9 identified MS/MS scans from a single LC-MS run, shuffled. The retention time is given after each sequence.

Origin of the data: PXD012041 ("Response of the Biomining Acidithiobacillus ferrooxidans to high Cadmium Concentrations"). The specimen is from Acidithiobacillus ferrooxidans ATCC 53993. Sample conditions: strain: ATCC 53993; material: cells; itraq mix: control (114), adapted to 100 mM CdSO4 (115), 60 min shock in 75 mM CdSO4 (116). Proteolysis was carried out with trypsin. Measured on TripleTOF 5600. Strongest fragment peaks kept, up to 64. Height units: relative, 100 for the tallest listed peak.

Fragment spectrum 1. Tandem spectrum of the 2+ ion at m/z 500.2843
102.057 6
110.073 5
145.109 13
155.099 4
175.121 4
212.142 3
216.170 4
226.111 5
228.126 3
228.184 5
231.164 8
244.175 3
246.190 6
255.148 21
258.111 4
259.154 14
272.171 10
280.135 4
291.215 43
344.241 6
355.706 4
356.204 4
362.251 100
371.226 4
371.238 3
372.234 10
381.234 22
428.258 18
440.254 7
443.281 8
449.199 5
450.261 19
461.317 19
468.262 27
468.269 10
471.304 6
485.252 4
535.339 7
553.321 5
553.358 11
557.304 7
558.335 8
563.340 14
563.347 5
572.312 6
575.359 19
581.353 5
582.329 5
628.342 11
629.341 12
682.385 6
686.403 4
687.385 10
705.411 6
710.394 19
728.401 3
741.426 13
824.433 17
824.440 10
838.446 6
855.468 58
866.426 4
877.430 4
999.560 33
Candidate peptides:
- [iTRAQ4plex]-NLAEGVPR (confident)
Fragment matches: tag ion 145.109 | y1 175.121 | y2-NH3 255.148 | b1 259.154 | y2 272.171 | a2 344.241 | y3 371.238 | b2 372.234 | y4 428.258 | b3 443.281 | y5 557.304 | b4 572.312 | y6 628.342 | b5 629.341 | b6-H2O 710.394 | b6 728.401 | y7 741.426
Elution time: 41.1 minutes

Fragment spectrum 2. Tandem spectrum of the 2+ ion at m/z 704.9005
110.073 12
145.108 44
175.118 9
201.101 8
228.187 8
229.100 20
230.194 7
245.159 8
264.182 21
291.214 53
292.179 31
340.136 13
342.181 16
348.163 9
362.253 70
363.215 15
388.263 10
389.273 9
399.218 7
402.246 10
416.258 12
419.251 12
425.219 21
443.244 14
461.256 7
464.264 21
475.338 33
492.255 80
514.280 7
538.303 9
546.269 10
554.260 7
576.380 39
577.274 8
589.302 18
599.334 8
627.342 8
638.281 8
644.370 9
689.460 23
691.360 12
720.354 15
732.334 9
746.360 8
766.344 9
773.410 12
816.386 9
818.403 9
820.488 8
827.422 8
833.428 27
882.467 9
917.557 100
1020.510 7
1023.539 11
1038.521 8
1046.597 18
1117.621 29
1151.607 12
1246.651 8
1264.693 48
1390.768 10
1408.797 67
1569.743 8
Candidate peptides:
- [iTRAQ4plex]-FAEPMITLAK[iTRAQ4plex] (confident)
Fragment matches: tag ion 145.108 | internal PM 229.100 | a1 264.182 | y1 291.214 | b1 292.179 | internal PMI 342.181 | y2 362.253 | b2 363.215 | y6-NH3 2+ 402.246 | a3 464.264 | y3 475.338 | b3 492.255 | y4 576.380 | b4 589.302 | y5 689.460 | b5 720.354 | b6 833.428 | y7 917.557 | y8 1046.597 | y9 1117.621 | p 1408.797
Elution time: 104.4 minutes

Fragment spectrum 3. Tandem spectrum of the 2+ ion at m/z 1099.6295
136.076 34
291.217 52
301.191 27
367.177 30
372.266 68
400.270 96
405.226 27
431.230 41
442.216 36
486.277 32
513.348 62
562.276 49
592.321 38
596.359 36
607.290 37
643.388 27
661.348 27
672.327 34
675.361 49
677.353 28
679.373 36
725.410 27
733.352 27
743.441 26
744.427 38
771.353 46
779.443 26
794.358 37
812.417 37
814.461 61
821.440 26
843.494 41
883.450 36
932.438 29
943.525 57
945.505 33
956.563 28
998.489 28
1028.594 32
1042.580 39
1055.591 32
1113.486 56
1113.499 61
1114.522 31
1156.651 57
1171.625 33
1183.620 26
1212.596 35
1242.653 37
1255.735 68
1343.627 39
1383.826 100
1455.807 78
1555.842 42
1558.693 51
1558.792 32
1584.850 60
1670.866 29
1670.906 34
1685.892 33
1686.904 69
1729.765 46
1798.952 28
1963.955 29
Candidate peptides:
- [iTRAQ4plex]-VGVLTEAEVEAIVTGLAQVR (confident)
Fragment matches: b2 301.191 | a3 372.266 | b3 400.270 | b4 513.348 | y6 643.388 | b6 743.441 | y7 744.427 | b7 814.461 | y8 843.494 | b8 943.525 | b9 1042.580 | y11 1156.651 | b10 1171.625 | b11 1242.653 | y12 1255.735 | y14 1455.807 | b14 1555.842 | y15 1584.850 | y16 1685.892 | y17 1798.952
Elution time: 187.8 minutes

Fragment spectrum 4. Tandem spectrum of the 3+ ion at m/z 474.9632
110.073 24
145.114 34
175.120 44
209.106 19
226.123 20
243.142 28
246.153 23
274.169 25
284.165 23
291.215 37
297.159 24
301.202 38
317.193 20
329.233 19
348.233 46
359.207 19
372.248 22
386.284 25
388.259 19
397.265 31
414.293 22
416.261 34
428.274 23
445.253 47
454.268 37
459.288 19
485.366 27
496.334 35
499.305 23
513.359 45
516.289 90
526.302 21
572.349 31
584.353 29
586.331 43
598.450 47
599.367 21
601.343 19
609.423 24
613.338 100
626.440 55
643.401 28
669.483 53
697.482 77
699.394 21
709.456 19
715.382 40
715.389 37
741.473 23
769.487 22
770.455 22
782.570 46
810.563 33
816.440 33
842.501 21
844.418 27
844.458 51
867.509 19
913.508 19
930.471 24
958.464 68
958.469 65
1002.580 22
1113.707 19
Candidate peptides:
- [iTRAQ4plex]-RLVLALPAGAAAR (confident)
Fragment matches: y1 175.120 | y2 246.153 | y3 317.193 | b2-NH3 397.265 | b2 414.293 | y5 445.253 | a3 485.366 | b3-NH3 496.334 | b3 513.359 | y6 516.289 | a4 598.450 | b4-NH3 609.423 | y7 613.338 | b4 626.440 | a5 669.483 | b5 697.482 | a6 782.570 | b6 810.563
Elution time: 87.1 minutes

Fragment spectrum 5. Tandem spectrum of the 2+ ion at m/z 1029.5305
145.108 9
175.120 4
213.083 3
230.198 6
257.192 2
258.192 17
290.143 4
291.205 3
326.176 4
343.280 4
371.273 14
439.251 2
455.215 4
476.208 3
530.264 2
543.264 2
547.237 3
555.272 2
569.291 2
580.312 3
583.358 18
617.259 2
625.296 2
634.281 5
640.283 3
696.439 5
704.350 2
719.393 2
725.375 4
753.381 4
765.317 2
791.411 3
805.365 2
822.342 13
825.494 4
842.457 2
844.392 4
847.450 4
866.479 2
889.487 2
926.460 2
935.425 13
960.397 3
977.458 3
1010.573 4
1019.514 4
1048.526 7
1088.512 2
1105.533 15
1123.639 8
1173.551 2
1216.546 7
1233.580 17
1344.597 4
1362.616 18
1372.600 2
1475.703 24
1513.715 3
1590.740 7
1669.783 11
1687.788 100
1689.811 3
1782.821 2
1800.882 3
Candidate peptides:
- [iTRAQ4plex]-LLPDIEQGLLGMSAGEDR (confident)
Fragment matches: tag ion 145.108 | y1 175.120 | a1 230.198 | b1 258.192 | y2 290.143 | a2 343.280 | b2 371.273 | internal LPDI 439.251 | internal PDIE 455.215 | y4 476.208 | y5 547.237 | b4 583.358 | y6-NH3 617.259 | y6 634.281 | b5 696.439 | y7 765.317 | y8 822.342 | b6 825.494 | y16 2+ 844.392 | y9 935.425 | b8 1010.573 | y10 1048.526 | y11-NH3 1088.512 | y11 1105.533 | b9 1123.639 | y12-NH3 1216.546 | y12 1233.580 | y13-H2O 1344.597 | y13 1362.616 | y14 1475.703 | y15 1590.740 | y16-H2O 1669.783 | y16 1687.788 | y17 1800.882
Elution time: 158.5 minutes

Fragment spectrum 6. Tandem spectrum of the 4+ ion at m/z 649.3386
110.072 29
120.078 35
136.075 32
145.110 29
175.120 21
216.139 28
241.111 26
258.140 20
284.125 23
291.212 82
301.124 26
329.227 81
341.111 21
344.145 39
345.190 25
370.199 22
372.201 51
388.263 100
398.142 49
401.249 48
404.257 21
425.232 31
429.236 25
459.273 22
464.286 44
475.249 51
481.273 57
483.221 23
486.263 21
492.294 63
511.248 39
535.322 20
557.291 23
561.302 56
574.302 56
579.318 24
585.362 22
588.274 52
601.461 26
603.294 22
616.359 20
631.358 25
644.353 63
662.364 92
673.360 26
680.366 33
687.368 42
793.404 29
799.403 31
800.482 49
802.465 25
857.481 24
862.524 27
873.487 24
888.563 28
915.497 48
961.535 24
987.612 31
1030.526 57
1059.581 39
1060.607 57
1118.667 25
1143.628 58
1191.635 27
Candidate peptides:
- [iTRAQ4plex]-ALYSTMLQGDGGIIDDLIVYHR (confident)
Fragment matches: H immonium 110.072 | Y immonium 136.075 | tag ion 145.110 | y1 175.120 | b2 329.227 | internal IDD 344.145 | y3 475.249 | b3 492.294 | y4-NH3 557.291 | b4-H2O 561.302 | y4 574.302 | b4 579.318 | b5-H2O 662.364 | b5 680.366 | b6-H2O 793.404 | y6 800.482 | y7 915.497 | y8 1030.526 | y9 1143.628
Elution time: 163.0 minutes

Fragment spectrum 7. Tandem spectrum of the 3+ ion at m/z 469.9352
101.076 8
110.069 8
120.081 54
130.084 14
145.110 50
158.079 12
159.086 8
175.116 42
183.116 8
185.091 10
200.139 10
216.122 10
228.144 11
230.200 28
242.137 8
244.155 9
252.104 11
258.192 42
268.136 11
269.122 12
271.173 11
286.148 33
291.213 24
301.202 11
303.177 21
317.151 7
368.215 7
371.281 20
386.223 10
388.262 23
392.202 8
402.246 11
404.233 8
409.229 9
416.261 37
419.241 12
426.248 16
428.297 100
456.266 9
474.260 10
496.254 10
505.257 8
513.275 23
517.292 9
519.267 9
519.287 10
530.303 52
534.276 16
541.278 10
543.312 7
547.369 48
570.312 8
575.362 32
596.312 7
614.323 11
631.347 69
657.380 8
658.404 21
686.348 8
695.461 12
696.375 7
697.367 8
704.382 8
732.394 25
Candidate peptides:
- [iTRAQ4plex]-LLGFTTTNLQR (confident)
Fragment matches: F immonium 120.081 | tag ion 145.110 | y1 175.116 | a1 230.200 | b1 258.192 | y2-NH3 286.148 | y2 303.177 | b2 371.281 | y3 416.261 | b3 428.297 | y4-NH3 513.275 | y9 2+ 519.267 | y4 530.303 | a4 547.369 | b4 575.362 | y5-NH3 614.323 | y5 631.347 | b5-H2O 658.404 | y6 732.394
Elution time: 100.5 minutes

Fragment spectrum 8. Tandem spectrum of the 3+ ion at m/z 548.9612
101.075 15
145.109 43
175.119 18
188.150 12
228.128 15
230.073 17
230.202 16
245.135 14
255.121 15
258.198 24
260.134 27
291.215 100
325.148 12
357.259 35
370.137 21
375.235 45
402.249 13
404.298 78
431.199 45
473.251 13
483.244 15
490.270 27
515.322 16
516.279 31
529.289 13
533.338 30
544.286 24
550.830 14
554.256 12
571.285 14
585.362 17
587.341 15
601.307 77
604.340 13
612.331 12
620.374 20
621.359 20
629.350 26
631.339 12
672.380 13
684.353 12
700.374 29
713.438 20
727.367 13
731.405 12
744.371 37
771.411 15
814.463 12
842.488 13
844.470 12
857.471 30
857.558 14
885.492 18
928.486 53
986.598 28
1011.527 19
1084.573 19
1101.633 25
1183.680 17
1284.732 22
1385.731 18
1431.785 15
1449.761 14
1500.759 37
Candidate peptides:
- [iTRAQ4plex]-DNGLGVALDRDLSR (confident)
Fragment matches: tag ion 145.109 | y1 175.119 | b1 260.134 | y3 375.235 | b3 431.199 | y8 2+ 473.251 | y4 490.270 | b4 544.286 | b5 601.307 | a6 672.380 | b6 700.374 | b13-NH3 2+ 727.367 | y6-NH3 744.371 | b7 771.411 | y8-NH3 928.486 | y10-NH3 1084.573 | y13 1385.731
Elution time: 79.9 minutes

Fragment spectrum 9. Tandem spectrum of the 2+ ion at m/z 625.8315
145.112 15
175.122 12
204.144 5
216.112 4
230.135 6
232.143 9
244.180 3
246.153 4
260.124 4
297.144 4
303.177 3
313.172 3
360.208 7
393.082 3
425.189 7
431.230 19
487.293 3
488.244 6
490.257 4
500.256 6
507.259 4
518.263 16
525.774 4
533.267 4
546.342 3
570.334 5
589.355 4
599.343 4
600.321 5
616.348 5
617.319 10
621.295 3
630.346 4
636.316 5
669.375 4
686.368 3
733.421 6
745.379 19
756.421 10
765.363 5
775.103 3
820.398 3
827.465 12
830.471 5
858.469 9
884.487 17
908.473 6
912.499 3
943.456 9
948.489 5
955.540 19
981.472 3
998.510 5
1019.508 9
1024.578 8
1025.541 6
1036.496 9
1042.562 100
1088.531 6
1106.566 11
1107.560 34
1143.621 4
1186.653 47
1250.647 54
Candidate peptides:
- [iTRAQ4plex]-SAGASVQLM[Oxidation]AR (confident)
Fragment matches: y1 175.122 | a1 204.144 | b1 232.143 | y2 246.153 | b2 303.177 | b4 431.230 | b5-H2O 500.256 | b5 518.263 | y5-CH4SO 570.334 | p-NH3 2+ 617.319 | b7 745.379 | y8-CH4SO 827.465 | b8 858.469 | y9-CH4SO 884.487 | y9 948.489 | y10 1019.508 | p 1250.647
Elution time: 39.8 minutes